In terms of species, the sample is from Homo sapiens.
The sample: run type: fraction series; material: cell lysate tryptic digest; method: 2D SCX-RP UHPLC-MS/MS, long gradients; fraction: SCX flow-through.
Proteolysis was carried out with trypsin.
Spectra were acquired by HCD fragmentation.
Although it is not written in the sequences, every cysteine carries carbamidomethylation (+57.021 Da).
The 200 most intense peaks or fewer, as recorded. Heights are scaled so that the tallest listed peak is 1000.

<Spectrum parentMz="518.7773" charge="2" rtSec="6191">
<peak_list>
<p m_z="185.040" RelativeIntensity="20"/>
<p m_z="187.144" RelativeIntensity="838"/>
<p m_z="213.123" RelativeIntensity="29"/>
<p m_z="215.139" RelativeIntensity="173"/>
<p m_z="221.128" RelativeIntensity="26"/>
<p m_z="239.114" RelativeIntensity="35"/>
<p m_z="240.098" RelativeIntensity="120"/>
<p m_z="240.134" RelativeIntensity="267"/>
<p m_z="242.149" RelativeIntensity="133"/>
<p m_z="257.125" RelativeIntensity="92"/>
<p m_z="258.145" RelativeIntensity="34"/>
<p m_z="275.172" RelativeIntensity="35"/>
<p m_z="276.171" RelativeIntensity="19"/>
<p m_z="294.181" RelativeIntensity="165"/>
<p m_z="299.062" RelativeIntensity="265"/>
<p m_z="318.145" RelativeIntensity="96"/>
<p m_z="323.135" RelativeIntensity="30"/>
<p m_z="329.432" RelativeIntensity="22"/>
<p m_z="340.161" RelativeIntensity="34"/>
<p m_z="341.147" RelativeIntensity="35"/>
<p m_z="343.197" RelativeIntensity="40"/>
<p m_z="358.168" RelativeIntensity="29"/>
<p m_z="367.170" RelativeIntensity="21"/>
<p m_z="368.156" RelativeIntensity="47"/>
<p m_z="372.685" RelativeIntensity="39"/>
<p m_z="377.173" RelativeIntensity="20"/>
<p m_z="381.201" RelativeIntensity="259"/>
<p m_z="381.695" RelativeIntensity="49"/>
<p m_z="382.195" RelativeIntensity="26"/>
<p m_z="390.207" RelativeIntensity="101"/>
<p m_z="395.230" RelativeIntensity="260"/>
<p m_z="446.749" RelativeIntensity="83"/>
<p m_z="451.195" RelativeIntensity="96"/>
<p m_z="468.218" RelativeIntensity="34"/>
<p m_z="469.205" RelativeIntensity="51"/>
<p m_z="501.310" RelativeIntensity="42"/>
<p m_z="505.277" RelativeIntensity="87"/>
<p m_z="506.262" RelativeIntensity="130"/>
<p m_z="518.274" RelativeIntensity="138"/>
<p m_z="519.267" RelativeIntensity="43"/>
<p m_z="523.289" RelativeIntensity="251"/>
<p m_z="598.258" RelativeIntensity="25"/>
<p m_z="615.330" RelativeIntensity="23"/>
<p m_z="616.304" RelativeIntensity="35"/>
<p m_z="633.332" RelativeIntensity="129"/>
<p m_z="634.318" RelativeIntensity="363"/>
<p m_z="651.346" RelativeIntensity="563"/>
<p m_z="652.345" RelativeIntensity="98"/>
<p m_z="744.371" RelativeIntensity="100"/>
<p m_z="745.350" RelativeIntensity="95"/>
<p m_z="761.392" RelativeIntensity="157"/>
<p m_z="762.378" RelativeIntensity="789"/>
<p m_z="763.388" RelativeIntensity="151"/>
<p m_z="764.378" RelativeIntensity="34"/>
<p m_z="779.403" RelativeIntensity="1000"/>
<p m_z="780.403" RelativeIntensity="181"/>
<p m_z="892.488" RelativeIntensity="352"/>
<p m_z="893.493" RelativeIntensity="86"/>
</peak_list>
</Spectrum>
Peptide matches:
- (+43.01)-TLQQQTFK [high, 99%]
Modified residues: carbamylation on the N-terminus | Calculated mass: 1035.5349 Da | Precursor error: +5.0 ppm | Share of listed intensity explained: 69% | Bonds covered: 6 of 7
Assignments: b2-H2O at 240.13 | LQ internal at 242.15 | QQ internal at 257.13 | b2 at 258.15 | y2-H2O at 276.17 | y2 at 294.18 | y6-H2O++ at 381.20 | y6-NH3++ at 381.70 | y6-NH3++ iso1 at 382.20 | y6++ at 390.21 | y3 at 395.23 | y7++ at 446.75 | y4-H2O at 505.28 | y4-NH3 at 506.26 | y4 at 523.29 | y5-H2O at 633.33 | y5-NH3 at 634.32 | y5 at 651.35 | y5 iso1 at 652.35 | y6-H2O at 761.39 | y6-NH3 at 762.38 | y6-NH3 iso1 at 763.39 | y6 at 779.40 | y6 iso1 at 780.40 | y7 at 892.49 | y7 iso1 at 893.49